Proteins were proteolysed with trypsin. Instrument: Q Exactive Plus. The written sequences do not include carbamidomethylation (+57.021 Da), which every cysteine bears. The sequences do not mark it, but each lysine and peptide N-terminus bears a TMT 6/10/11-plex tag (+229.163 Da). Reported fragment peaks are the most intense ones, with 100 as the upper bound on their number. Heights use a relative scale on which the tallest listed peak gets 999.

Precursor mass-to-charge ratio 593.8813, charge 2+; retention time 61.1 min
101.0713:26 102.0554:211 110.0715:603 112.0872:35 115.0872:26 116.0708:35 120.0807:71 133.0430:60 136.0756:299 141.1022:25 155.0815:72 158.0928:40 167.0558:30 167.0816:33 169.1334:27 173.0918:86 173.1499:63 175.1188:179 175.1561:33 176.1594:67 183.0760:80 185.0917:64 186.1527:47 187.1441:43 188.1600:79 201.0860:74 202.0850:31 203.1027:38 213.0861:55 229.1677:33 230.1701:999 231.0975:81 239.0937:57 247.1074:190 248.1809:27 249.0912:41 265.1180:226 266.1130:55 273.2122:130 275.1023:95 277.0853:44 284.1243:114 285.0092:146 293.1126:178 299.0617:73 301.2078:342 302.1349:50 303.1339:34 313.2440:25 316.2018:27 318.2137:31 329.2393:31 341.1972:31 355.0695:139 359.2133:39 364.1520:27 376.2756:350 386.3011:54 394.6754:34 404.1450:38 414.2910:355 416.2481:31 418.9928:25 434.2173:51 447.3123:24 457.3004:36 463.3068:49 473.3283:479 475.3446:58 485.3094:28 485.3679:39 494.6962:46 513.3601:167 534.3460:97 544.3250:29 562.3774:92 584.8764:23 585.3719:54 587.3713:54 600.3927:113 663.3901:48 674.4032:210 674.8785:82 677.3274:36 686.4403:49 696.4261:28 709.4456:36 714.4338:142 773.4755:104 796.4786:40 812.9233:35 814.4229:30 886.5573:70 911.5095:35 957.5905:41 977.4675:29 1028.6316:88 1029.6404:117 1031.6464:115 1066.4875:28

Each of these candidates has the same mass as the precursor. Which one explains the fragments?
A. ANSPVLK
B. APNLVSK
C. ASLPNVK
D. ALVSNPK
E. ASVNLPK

The answer is D, ALVSNPK.

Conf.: near certain, 99%
Fragment matches:
mz,ion
230.1701,tag ion
273.2122,a_1
301.2078,b_1
376.2756,y_1
414.2910,b_2
473.3283,y_2
485.3679,a_3
513.3601,b_3
584.8764,precursor-H2O++
585.3719,precursor-NH3++
587.3713,y_3
600.3927,b_4
674.4032,y_4
686.4403,a_5
696.4261,b_5-H2O
714.4338,b_5
773.4755,y_5
886.5573,y_6